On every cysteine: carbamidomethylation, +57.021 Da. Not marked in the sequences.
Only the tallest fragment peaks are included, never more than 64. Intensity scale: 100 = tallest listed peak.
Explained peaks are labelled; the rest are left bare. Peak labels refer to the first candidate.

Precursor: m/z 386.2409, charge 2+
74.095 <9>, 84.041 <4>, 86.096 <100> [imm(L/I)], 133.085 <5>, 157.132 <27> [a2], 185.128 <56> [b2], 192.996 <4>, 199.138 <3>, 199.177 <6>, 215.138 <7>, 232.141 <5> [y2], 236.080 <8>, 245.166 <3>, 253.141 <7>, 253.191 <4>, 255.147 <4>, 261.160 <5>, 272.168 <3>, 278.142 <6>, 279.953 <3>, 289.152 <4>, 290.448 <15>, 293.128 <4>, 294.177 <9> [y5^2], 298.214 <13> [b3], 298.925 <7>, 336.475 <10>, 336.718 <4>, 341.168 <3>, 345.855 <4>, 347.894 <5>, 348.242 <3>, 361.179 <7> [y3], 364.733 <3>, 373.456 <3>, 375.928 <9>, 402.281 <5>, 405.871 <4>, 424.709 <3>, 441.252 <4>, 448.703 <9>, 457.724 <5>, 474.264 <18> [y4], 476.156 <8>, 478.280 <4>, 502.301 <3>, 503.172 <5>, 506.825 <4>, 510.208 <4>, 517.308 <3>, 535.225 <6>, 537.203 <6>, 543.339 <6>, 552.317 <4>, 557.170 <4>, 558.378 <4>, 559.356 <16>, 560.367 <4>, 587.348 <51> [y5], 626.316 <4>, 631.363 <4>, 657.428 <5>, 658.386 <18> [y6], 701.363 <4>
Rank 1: IALLEGR (prob. 0.95)
Formula: C34H62N10O10
Theoretical neutral mass: 770.4650 Da
Precursor mass error: +2.9 ppm
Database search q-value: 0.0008
Neutral mass: 770.467 Da
Residues whose order the peaks leave open: G6-R7

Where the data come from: Sample origin: Morus alba. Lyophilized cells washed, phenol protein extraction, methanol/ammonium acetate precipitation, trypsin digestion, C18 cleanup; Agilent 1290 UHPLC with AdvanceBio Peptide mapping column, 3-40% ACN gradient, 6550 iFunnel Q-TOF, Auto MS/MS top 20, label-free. Experimental condition: material: suspension culture cells; extract: total protein, phenol extraction, tryptic digest; time: 24 h. Proteins were subjected to digestion with trypsin. Mass spectrometer 6550 iFunnel Q-TOF LC/MS, fragmentation CID.